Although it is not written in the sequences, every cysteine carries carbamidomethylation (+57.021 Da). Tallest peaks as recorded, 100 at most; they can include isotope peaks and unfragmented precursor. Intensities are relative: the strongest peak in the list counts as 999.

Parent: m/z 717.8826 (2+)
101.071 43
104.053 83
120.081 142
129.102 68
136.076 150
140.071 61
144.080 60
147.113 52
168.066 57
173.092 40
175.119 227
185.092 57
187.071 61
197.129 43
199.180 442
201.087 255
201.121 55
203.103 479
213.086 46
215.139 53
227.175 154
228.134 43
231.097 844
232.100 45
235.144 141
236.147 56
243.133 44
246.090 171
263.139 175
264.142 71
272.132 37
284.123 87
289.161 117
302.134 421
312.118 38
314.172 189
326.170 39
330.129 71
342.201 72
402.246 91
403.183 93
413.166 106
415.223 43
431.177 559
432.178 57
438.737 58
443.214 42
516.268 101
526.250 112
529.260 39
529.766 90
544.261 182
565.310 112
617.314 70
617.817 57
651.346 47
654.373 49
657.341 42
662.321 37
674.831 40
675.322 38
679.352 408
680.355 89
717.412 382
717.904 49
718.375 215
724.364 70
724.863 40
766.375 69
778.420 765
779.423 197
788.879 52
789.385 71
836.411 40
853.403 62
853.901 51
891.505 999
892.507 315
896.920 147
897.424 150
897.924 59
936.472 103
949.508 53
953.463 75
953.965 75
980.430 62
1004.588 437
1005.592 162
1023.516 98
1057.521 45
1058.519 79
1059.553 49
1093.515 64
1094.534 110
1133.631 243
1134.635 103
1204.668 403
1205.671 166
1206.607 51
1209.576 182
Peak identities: 175.119: y1+, 289.161: y2+, 402.246: y3+, 565.310: y4+, 679.352: y5+, 778.420: y6+, 891.505: y7+, 1004.588: y8+, 1133.631: y9+, 1204.668: y10+, 231.097: b2+, 302.134: b3+, 431.177: b4+, 544.261: b5+, 657.341: b6+, 272.132: y2-NH3+, 662.321: y5-NH3+, 213.086: b2-H2O+, 284.123: b3-H2O+, 413.166: b4-H2O+, 526.250: b5-H2O+, 203.103: a2+, 403.183: a4+, 516.268: a5+, 173.092: internal EA-CO, 199.180: internal II-CO, 201.087: internal EA, 215.139: internal EI-CO, 227.175: internal II, 228.134: internal LN, 243.133: internal EI, 312.118: internal EAE-H2O, 314.172: internal AEI, 330.129: internal EAE, 443.214: internal EAEI, 136.076: imm(Y), 232.100: b2+ isotope, 432.178: b4+ isotope, 680.355: y5+ isotope, 779.423: y6+ isotope, 892.507: y7+ isotope, 1005.592: y8+ isotope, 1134.635: y9+ isotope, 1205.671: y10+ isotope
Possible sequences:
1) TEAEIIVNYLNR 0.99
PTMs: none
Formula: C63H103N17O21
Error: -0.6 ppm
Intensity explained: 68%
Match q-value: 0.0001
Source protein: non-specific serine/threonine protein kinase (PSYICH_LOCUS4557, A0A9P0CR31)
Position in protein: 1867-1878

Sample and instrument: Species: Psylliodes chrysocephalus. The digesting enzyme was trypsin. Instrument and fragmentation method: Q Exactive, HCD.